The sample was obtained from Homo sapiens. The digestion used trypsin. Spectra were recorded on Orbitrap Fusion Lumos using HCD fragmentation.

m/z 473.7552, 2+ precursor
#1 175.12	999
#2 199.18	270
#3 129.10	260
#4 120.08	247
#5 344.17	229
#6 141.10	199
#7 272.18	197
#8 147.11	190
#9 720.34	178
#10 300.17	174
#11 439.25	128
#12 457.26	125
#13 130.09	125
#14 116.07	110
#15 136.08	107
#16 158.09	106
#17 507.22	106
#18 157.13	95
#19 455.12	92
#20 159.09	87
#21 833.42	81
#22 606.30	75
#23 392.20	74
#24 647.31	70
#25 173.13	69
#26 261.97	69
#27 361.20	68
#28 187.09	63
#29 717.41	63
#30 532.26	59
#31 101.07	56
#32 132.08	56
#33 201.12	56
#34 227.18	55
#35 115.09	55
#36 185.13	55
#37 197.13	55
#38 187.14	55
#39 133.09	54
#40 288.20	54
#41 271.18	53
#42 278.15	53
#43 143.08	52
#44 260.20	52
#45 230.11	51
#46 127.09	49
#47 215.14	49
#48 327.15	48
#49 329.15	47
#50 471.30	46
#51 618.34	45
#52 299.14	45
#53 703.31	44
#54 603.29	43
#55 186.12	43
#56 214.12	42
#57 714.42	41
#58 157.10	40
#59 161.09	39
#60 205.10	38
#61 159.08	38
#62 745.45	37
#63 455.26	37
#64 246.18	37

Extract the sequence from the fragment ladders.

The precursor has m/z 473.7552 and charge 2+, which gives a neutral mass of 945.496 Da.

y series (read from the C-terminus; start 19.018, water plus a proton):
y1 147.11: +128.09 = K
y2 278.15: +131.04 = M
y3 392.20: +114.05 = N
y4 507.22: +115.02 = D
y5 606.30: +99.08 = V
y6 720.34: +114.04 = N
y7 833.42: +113.08 = L/I
MH+ exceeds the last y ion by 113.08, corresponding to L/I

We match the spectrum to ILNVDNMK, calculated mass 945.495 Da. Caveat: nothing in these steps tells L from I.

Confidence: almost certain, 99%
Identified fragments: y1-H2O = 129.10, y1-NH3 = 130.09, y1 = 147.11, a2 = 199.18, b2 = 227.18, y2 = 278.15, y3 = 392.20, y4 = 507.22, y5 = 606.30, y6-NH3 = 703.31, y6 = 720.34, y7 = 833.42